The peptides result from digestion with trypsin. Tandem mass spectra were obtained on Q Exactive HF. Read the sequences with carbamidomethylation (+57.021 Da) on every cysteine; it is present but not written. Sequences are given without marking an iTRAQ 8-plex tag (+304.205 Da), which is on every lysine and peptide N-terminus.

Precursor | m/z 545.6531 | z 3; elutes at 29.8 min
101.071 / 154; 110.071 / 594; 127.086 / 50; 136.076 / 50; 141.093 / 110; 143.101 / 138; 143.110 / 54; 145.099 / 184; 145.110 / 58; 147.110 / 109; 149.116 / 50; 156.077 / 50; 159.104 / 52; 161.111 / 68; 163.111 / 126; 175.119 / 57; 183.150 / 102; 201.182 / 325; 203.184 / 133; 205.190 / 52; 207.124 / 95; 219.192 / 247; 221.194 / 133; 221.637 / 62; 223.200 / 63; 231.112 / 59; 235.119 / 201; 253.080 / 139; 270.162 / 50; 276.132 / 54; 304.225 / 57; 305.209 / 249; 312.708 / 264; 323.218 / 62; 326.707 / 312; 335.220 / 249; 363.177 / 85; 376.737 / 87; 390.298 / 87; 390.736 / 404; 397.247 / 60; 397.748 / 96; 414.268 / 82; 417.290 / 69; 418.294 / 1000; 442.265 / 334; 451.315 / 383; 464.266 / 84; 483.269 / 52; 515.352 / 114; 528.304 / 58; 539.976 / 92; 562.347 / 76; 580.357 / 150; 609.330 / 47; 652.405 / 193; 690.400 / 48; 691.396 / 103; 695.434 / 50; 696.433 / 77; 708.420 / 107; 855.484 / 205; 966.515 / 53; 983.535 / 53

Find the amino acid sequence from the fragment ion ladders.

The precursor at m/z 545.6531 with charge 3+ has a neutral mass of 1633.937 Da.

In the y series, reading runs from the C-terminus and begins at water plus a proton (19.018):
y1 451.315: +432.297 = K(+304.21)
y2 580.357: +129.042 = E
y3 708.420: +128.063 = Q
y4 855.484: +147.064 = F
y5 983.535: +128.051 = Q
Gap from the last y ion to MH+: 651.41 = residues not identified by this step

From the N-terminus, the b series, with one proton (1.007) as its origin:
b1 418.294: +417.287 = L/I with the terminal +304.21
b2 515.352: +97.058 = P
b3 652.405: +137.053 = H

LPHQFQEK, calculated mass 1633.940 Da, is the peptide that was matched. Telling L from I takes more than these masses.

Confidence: 0.99
Labelled peaks:
418.294: b(1)
110.071: imm H
390.736: b(4) 2+
451.315: y(1)
326.707: b(3) 2+
305.209: tag ion
855.484: y(4)
235.119: internal PH
652.405: b(3)
101.071: imm Q
580.357: y(2)
515.352: b(2)
708.420: y(3)
691.396: y(3)-NH3
207.124: internal PH-CO
539.976: precursor-NH3 3+
390.298: a(1)
363.177: internal PHQ
464.266: b(5) 2+
562.347: y(2)-H2O
528.304: b(6) 2+
276.132: internal QF
966.515: y(5)-NH3
983.535: y(5)
483.269: y(5)-H2O 2+
690.400: y(3)-H2O
609.330: y(7) 2+